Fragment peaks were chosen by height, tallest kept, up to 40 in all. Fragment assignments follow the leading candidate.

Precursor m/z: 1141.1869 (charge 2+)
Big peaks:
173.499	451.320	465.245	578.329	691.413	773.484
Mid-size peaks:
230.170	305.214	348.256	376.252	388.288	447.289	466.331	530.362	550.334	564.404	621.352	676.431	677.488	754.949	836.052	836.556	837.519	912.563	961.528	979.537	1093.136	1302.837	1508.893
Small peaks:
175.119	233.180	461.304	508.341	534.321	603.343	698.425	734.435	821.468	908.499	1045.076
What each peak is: y1 = 451.32, y2 = 508.34, y4 = 676.43, y5 = 773.48, y7 = 1302.84, b1 = 376.25, b2 = 447.29, b3 = 534.32, b4 = 621.35, b5 = 734.44, b6 = 821.47, b7 = 908.50, b8 = 979.54, b10 = 1508.89, b10^2+ = 754.95, b4-18 = 603.34, b8-18 = 961.53, a1 = 348.26, int(PK(tmtpro)) = 530.36, whole tag = 305.21
Match: (tmtpro)-AASSISSAPK(tmtpro)PPAGK(tmtpro) (prob. 99%)
Monoisotopic mass: 2280.3623 Da
Explained intensity: 48%
Bond coverage: 12 of 14
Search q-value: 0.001
Source protein: Microtubule-associated protein (Map4, A0A8I6ART8)
Taxon: Rattus norvegicus

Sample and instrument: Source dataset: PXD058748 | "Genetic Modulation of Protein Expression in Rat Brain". Sample species: Rattus norvegicus. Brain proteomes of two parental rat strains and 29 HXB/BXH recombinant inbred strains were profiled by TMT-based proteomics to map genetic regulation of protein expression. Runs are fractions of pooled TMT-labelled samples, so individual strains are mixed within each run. Sample details: material: whole brain. Proteins were subjected to digestion with trypsin. The peptide ions were fragmented by HCD; the mass spectrometer was Orbitrap Fusion.